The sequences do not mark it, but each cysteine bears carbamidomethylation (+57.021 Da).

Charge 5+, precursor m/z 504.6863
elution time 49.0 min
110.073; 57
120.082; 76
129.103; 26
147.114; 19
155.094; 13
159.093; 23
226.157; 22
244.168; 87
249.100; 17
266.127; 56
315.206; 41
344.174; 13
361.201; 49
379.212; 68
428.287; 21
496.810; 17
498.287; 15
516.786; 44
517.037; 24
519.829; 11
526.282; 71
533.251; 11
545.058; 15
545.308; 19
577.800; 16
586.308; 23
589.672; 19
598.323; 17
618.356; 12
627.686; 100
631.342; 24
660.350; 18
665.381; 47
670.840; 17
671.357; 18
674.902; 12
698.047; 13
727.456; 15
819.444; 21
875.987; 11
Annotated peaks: imm(H) 110.073, imm(F) 120.082, y(1)-H2O 129.103, y(1) 147.114, imm(W) 159.093, y(2)-H2O 226.157, y(2) 244.168, b(2)-NH3 249.100, b(2) 266.127, y(3) 315.206, b(3)-H2O 361.201, b(3) 379.212, y(4) 428.287, y(8)^2+ 496.810, a(4) 498.287, b(4) 526.282, NFRD internal 533.251, b(9)-NH3^2+ 577.800, b(9)^2+ 586.308, y(14)^3+ 589.672, b(14)^3+ 598.323, y(10)^2+ 618.356, y(15)^3+ 627.686, b(15)^3+ 660.350, y(16)^3+ 665.381, b(11)^2+ 671.357, y(11)^2+ 674.902, b(16)^3+ 698.047, y(6) 727.456
Peptide matches:
- HQLFINFRDLGWHKWIIAPK	almost certain
Modifications: none; Mass error: +8.0 ppm; Intensity explained: 82%; Bonds covered: 15 of 19; Protein match: Growth/differentiation factor 3 (GDF3, Q9NR23); Order taken from the database: H1-Q2, F7-D9, H13-K14

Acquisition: Organism(s): Homo sapiens. Peptides were produced with trypsin as the protease. Which fragmentation method? HCD.